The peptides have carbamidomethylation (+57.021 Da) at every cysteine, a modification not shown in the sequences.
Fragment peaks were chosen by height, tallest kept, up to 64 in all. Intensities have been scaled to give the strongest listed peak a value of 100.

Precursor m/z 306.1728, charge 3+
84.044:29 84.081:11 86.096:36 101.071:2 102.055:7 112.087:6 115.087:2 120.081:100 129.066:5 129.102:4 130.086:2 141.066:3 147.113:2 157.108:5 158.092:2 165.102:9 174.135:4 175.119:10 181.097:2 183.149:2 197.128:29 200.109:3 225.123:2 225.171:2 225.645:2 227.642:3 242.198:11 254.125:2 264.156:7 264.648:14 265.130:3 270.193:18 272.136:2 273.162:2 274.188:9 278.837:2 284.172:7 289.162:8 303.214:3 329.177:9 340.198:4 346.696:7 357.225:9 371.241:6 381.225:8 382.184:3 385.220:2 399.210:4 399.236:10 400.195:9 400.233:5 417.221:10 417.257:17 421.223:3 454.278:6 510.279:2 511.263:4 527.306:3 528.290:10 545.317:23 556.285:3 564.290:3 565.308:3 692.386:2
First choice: [-18.0106]-ELFQNRK (high, 99%)
Molecular formula: C41H65N13O11; Explained intensity: 59%; Measured neutral mass: 915.497 Da; Order not shown by the fragments: E1-L2
Identified fragments: {"120.081": "F immonium", "86.096": "L/I immonium", "84.044": "a1", "197.128": "a2", "545.317": "y4", "417.257": "y3", "264.648": "y4-NH3++", "84.081": "K-NH3 immonium", "528.290": "y4-NH3", "102.055": "E immonium", "346.696": "y5++", "112.087": "R-NH3 immonium", "400.233": "y3-NH3", "129.102": "y1-H2O", "399.210": "int(QNR)", "303.214": "y2", "527.306": "y4-H2O", "130.086": "y1-NH3", "273.162": "y4++", "692.386": "y5", "147.113": "y1", "225.123": "b2", "101.071": "Q immonium"}

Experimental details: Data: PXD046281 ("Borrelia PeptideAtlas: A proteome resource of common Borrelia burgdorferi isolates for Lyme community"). Species sampled: Borreliella burgdorferi. Sample conditions: run type: fraction series; strain: B31-5A4; extract: total proteome, high pH reversed-phase fractionation; fraction: fraction 3.